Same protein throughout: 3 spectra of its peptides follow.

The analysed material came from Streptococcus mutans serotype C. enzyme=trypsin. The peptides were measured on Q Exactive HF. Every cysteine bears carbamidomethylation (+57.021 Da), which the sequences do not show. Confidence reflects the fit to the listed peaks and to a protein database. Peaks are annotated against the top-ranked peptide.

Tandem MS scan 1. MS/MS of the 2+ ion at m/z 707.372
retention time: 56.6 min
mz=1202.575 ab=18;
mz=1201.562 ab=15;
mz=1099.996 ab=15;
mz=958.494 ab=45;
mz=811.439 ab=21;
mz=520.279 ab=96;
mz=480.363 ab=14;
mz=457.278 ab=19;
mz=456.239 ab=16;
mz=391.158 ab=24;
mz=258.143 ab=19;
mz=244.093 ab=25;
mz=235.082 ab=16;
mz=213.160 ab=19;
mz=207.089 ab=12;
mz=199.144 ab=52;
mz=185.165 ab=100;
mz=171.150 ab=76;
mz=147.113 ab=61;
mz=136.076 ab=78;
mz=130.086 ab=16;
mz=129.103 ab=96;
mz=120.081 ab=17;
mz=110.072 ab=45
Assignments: 147.113 [y1+ +K] | 520.279 [y4+ +PFE] | 811.439 [y6+ +YK] | 958.494 [y7+ +F] | 213.160 [b2+ +VI] | 456.239 [b4+ +DQ] | 129.103 [y1-H2O+] | 130.086 [y1-NH3+] | 258.143 [y2-H2O+] | 185.165 [a2+] | 244.093 [internal-DQ] | 391.158 [internal-DQF] | 120.081 [imm(F)] | 136.076 [imm(Y)]
ID: VIDQFYKPFEK
Reliability: 0.99

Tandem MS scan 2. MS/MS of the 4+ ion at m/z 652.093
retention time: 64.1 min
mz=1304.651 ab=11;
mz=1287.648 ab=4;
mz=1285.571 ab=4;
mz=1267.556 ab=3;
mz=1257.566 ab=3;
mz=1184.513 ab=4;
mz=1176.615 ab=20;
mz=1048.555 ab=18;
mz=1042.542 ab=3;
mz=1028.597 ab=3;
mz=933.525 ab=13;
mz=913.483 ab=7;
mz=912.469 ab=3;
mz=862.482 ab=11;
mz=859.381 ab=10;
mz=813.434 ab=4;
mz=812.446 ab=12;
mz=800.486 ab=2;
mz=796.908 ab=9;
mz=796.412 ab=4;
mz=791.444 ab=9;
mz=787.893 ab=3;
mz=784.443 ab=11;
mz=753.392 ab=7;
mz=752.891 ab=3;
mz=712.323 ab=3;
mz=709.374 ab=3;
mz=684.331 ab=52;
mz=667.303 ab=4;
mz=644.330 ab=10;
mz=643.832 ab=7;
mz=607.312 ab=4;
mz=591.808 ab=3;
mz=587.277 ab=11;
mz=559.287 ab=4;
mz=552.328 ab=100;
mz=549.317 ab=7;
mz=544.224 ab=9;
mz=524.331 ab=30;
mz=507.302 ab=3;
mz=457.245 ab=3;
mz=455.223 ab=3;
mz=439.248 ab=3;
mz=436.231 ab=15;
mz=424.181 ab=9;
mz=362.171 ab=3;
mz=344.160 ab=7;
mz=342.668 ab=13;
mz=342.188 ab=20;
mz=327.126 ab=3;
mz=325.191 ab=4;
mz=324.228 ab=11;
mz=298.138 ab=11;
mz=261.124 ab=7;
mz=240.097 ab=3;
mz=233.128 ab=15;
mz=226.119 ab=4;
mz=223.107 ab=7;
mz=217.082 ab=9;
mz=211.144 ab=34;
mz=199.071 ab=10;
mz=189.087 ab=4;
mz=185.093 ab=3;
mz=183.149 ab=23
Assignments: 436.231 [y3+ +NFR] | 549.317 [y4+ +I] | 791.444 [y6+ +NK] | 862.482 [y7+ +A] | 933.525 [y8+ +A] | 1048.555 [y9+ +D] | 1176.615 [y10+ +Q] | 1304.651 [y11+ +Q] | 709.374 [y12++ +L] | 752.891 [y13++ +S] | 796.412 [y14++ +S] | 342.188 [b3+ +RNA] | 439.248 [b4+ +P] | 552.328 [b5+ +L] | 325.191 [b6++ +P] | 812.446 [b7+ +Y] | 913.483 [b8+ +T] | 457.245 [b8++] | 1287.648 [y11-NH3+] | 643.832 [y11-H2O++] | 644.330 [y11-NH3++] | 787.893 [y14-NH3++] | 524.331 [a5+] | 784.443 [a7+] | 183.149 [internal-PL-CO] | 189.087 [internal-TS] | 211.144 [internal-PL] | 233.128 [internal-PY-CO] | 261.124 [internal-PY] | 344.160 [internal-PYT-H2O] | 362.171 [internal-PYT]
ID: RNAPLPYTTSSLQQDAANKINFR
Reliability: 0.99

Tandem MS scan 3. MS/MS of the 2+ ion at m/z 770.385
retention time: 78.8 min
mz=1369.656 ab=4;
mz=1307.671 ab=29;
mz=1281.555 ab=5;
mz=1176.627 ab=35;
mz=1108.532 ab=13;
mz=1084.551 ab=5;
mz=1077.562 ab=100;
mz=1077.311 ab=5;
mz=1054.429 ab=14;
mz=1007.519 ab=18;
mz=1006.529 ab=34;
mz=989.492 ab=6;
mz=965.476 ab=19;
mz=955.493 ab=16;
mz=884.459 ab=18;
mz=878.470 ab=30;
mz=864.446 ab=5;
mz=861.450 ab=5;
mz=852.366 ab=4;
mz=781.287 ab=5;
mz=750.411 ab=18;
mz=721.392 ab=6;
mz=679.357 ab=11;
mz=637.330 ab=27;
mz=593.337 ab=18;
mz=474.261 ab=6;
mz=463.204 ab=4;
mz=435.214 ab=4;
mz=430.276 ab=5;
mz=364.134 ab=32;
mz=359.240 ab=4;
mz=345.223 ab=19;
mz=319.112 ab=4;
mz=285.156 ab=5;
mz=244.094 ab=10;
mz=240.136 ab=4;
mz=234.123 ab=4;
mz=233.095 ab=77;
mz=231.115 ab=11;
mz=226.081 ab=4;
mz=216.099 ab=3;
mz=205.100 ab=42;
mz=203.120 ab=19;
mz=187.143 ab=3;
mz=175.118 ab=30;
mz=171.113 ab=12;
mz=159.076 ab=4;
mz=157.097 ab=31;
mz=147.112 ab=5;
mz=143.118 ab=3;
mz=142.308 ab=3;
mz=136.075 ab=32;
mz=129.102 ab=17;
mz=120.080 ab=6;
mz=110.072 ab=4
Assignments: 175.118 [y1+ +R] | 345.223 [y3+ +GI] | 474.261 [y4+ +E] | 637.330 [y5+ +Y] | 750.411 [y6+ +L] | 878.470 [y7+ +Q] | 1006.529 [y8+ +Q] | 1077.562 [y9+ +A] | 1176.627 [y10+ +V] | 1307.671 [y11+ +M] | 233.095 [b2+ +TM] | 364.134 [b3+ +M] | 463.204 [b4+ +V] | 861.450 [y7-NH3+] | 989.492 [y8-NH3+] | 205.100 [a2+] | 143.118 [internal-VA-CO] | 171.113 [internal-VA] | 203.120 [internal-MV-CO] | 231.115 [internal-MV] | 136.075 [imm(Y)]
ID: TMMVAQQLYEGIR
Reliability: 0.99

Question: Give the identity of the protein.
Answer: DNA topoisomerase 1 (topA, A0AAX1K4Q7).

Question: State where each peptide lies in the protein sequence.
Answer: RNAPLPYTTSSLQQDAANKINFR (266-288), TMMVAQQLYEGIR (292-304), VIDQFYKPFEK (557-567).

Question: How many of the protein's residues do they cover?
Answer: 7%, that is 47 of 705 residues.